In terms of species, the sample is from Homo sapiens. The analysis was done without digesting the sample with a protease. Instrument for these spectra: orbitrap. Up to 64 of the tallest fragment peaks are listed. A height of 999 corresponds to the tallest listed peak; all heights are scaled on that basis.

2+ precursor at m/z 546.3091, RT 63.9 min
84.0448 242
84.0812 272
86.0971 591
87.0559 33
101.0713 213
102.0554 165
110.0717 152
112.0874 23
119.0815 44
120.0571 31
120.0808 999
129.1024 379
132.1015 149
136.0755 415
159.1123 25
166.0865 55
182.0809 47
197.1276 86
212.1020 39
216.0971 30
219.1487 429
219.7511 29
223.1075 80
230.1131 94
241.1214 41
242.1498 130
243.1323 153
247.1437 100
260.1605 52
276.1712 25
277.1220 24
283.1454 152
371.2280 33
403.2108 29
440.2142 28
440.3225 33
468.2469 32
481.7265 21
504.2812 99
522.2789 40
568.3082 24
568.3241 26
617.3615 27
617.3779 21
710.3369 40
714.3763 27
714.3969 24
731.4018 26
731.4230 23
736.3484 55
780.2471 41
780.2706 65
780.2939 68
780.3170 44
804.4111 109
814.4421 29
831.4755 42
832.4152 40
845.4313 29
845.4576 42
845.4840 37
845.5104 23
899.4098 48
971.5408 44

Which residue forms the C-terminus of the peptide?
L/I, that is, leucine or isoleucine.

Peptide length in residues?
9 residues long.

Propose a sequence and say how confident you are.
  VFKEINTQI (0.99)

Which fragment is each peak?
m/z 132.1015: y(1)+ +I
m/z 260.1605: y(2)+ +Q
m/z 247.1437: b(2)+ +VF
m/z 504.2812: b(4)+ +KE
m/z 617.3615: b(5)+ +I
m/z 731.4018: b(6)+ +N
m/z 242.1498: y(2)-H2O+
m/z 243.1323: y(2)-NH3+
m/z 714.3763: b(6)-NH3+
m/z 814.4421: b(7)-H2O+
m/z 219.1487: a(2)+
m/z 212.1020: int. TQ-H2O
m/z 216.0971: int. NT
m/z 230.1131: int. TQ
m/z 276.1712: int. FK
m/z 371.2280: int. KEI
m/z 84.0448: Imm-E-H2O
m/z 84.0812: Imm-K-NH3
m/z 86.0971: Imm-L/I
m/z 87.0559: Imm-N
m/z 101.0713: Imm-Q
m/z 102.0554: Imm-E
m/z 120.0808: Imm-F

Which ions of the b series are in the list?
b2, b4, b5 and b6.

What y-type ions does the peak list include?
y1 and y2.

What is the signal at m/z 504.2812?
At m/z 504.2812: b(4)+, corresponding to the first 4 residues (VFKE), charge 1+.